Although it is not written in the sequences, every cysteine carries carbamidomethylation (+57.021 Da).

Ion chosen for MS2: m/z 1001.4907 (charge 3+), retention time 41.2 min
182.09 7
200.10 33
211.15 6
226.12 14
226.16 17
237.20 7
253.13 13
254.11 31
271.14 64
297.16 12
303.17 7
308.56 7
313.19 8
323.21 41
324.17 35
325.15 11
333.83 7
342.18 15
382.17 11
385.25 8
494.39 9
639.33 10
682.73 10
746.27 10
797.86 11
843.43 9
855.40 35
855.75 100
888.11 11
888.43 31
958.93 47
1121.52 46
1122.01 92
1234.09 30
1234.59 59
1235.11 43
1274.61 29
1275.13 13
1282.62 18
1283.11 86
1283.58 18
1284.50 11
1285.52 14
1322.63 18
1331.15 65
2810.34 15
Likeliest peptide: QAAAPPPKPLDEEAEMQRQFEAQHQR (very likely)
Formula: C128H200N40O42S; Mass error: +1.3 ppm; Backbone bonds with an ion: 9 of 25; Source protein: Uncharacterized protein (LMXM_04_0050, E9AJY9); Residues: 275-300; Protein's organism: Leishmania mexicana; Precursor neutral mass: 3001.450 Da; Stretches of unproven order: Q1-A2, P7-K8, P9-D11, E12-E21, A22-H24, Q25-R26
Assigned peaks: y2 at 303.17 | y5 at 639.33 | y15²⁺ at 958.93 | y18²⁺ at 1121.52 | y20²⁺ at 1234.09 | y21²⁺ at 1282.62 | y22²⁺ at 1331.15 | b2 at 200.10 | b3 at 271.14 | b4 at 342.18 | y22-NH3²⁺ at 1322.63 | b2-H2O at 182.09 | b3-H2O at 253.13 | b3-NH3 at 254.11 | b4-H2O at 324.17 | b4-NH3 at 325.15 | b25-H2O at 2810.34 | internal-PPK at 323.21 | y18²⁺ 13C at 1122.01 | y20²⁺ 13C at 1234.59

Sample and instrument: The sample comes from Leishmania mexicana MHOM/GT/2001/U1103. Sample conditions: strain: MHOM/GT/2001/U1103 Cas9 T7; material: flagellar skeletons (axonemes) of promastigotes; genotype: parental (Cas9 T7); extract: detergent- and salt-insoluble flagellar skeleton fraction. enzyme=trypsin. MS/MS on Q Exactive, fragmentation by HCD.